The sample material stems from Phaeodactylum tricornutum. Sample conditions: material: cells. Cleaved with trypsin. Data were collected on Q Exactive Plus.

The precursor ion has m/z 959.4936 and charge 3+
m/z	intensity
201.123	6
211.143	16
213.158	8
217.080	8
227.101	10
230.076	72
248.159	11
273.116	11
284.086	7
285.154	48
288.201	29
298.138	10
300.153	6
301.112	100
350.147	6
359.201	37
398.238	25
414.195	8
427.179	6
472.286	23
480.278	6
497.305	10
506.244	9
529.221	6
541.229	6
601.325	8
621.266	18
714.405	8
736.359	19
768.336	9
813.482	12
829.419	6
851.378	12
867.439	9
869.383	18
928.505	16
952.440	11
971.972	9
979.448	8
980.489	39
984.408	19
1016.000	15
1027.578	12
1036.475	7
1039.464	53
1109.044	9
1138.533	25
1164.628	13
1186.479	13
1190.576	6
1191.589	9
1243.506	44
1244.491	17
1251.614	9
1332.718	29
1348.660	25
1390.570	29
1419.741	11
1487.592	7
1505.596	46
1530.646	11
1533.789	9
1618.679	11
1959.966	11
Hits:
1. ANVLVYWAPEAENSPAHVDVIEIPSR (confidence 99%)
Modifications: none; Formula: C130H198N34O40; Explained intensity: 34%; Protein match: Eukaryotic translation initiation factor 3 subunit B (PHATRDRAFT_26975, B7FXH3); Position in protein: 353-378; Species: Phaeodactylum tricornutum; Measured neutral mass: 2875.459 Da
Assigned peaks: b3 at 285.154, y18 2+ at 980.489, y3 at 359.201, y12 at 1332.718, b4 at 398.238, y4 at 472.286, y8 at 928.505, y19 2+ at 1016.000, y10 at 1164.628, y7 at 813.482, y9 at 1027.578, y13 at 1419.741, y18 at 1959.966, internal APE at 298.138, b5 at 497.305, y14 at 1533.789, y20 2+ at 1109.044, y16 2+ at 867.439, y18-NH3 2+ at 971.972, y6 at 714.405, y5 at 601.325, b5-NH3 at 480.278, internal PEAE at 427.179, b7-NH3 at 829.419, y21 2+ at 1190.576